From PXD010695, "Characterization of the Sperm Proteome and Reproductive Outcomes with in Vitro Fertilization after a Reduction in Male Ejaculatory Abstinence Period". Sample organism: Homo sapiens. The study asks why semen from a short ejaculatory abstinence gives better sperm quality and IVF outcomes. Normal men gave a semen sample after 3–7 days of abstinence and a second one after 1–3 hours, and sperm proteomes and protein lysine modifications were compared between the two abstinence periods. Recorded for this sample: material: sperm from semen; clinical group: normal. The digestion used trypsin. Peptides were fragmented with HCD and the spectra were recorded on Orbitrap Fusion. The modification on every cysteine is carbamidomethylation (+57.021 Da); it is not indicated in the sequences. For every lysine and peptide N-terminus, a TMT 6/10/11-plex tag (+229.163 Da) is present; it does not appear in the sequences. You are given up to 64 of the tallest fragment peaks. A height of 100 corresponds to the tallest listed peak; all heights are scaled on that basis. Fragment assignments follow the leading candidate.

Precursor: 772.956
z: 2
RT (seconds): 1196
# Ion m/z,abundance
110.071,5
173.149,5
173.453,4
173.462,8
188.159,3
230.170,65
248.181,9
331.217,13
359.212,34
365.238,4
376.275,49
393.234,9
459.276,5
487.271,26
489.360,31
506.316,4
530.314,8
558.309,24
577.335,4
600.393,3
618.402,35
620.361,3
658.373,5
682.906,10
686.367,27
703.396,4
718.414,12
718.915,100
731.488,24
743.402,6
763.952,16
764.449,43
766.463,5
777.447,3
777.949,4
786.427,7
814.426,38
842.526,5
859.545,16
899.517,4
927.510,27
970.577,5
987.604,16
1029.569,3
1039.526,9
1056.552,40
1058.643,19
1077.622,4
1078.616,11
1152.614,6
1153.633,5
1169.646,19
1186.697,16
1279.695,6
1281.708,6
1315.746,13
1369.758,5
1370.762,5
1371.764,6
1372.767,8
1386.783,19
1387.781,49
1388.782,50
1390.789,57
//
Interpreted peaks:
y1: 376.275
y2: 489.360
y3: 618.402
y4: 731.488
y5: 859.545
y6: 987.604
y7: 1058.643
y8: 1186.697
b1: 359.212
b2: 487.271
b3: 558.309
b4: 686.367
b5: 814.426
b6: 927.510
b7: 1056.552
b8: 1169.646
y3-H2O: 600.393
y5-NH3: 842.526
y6-NH3: 970.577
b7-NH3: 1039.526
b8-NH3: 1152.614
a1: 331.217
a2: 459.276
a3: 530.314
a4: 658.373
a5: 786.427
a6: 899.517
parent-H2O^2+: 763.952
parent-NH3^2+: 764.449
tag ion: 230.170
Possible sequences:
  EQAQQIELK, 99%
Molecular formula: C62[13C]8H119N15[15N]2O21
Share of listed intensity explained: 59%
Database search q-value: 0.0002
Protein match: Presequence protease, mitochondrial (PITRM1, Q5JRX3)
Protein positions: 634-642
Measured neutral mass: 1543.897 Da